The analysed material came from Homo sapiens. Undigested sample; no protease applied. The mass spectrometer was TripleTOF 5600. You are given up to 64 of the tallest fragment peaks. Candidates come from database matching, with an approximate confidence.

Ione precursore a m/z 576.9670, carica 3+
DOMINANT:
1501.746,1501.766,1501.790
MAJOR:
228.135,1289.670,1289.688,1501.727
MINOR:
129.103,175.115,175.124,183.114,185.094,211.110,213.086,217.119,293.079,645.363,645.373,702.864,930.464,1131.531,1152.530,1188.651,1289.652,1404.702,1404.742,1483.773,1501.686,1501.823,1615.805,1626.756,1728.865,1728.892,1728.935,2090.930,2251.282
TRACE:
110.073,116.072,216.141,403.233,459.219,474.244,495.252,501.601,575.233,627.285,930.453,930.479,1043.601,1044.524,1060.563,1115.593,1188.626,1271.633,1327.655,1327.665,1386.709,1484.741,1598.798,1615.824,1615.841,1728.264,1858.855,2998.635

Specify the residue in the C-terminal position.
It is arginine (R).

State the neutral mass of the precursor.
Evaluating 3 × (m/z − 1.00728) gives 1727.879 Da.

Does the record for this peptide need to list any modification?
No modification to report.

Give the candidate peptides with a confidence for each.
INPDTGAISTRAELDR
How sure: 99%

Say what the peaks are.
b2-NH3 = 211.110 | b2 = 228.135 | y3 = 403.233 | y8^2 = 474.244 | y13^2 = 702.864 | y8-NH3 = 930.464 | y9 = 1060.563 | y11 = 1188.626 | y12 = 1289.688 | y13-H2O = 1386.709 | y13 = 1404.702 | y14-H2O = 1483.773 | y14-NH3 = 1484.741 | y14 = 1501.766 | y15-NH3 = 1598.798 | y15 = 1615.805 | prec = 1728.892